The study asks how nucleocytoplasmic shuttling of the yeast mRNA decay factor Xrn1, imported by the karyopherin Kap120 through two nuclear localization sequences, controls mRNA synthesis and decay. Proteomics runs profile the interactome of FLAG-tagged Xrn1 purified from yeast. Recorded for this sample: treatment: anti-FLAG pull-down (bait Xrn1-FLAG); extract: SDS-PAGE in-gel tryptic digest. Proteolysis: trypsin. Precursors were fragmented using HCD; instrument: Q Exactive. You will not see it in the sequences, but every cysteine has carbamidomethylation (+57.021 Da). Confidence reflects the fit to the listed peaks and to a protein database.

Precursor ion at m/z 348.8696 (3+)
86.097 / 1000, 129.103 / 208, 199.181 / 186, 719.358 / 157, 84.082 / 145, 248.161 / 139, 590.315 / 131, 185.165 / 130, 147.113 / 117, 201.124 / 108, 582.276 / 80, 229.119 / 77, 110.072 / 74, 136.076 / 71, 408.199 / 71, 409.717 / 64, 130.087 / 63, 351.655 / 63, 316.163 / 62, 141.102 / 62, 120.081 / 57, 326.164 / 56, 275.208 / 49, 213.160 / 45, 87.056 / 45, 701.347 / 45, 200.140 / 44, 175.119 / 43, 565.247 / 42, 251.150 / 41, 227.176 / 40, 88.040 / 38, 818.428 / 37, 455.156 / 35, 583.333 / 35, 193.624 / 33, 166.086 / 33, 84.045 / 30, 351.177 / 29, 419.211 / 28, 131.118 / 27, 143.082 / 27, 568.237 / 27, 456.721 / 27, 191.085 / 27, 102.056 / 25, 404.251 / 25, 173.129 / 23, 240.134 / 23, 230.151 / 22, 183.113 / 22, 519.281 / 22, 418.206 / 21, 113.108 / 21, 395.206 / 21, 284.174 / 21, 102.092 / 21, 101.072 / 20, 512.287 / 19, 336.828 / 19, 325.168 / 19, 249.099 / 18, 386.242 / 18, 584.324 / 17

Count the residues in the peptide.
9 residues.

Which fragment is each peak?
147.113 (y1) | 275.208 (y2) | 404.251 (y3) | 519.281 (y4) | 590.315 (y5) | 719.358 (y6) | 818.428 (y7) | 409.717 (y7^2) | 227.176 (b2) | 129.103 (y1-H2O) | 130.087 (y1-NH3) | 386.242 (y3-H2O) | 193.624 (y3-H2O^2) | 701.347 (y6-H2O) | 351.177 (y6-H2O^2) | 199.181 (a2) | 185.165 (int IV-CO) | 201.124 (int VE-CO) | 213.160 (int IV) | 229.119 (int VE) | 84.045 (imm. E-H2O) | 84.082 (imm. K-NH3) | 86.097 (imm. L/I) | 88.040 (imm. D) | 102.056 (imm. E)

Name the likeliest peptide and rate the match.
IIVEADEKK
Match probability: 99%

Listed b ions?
b2.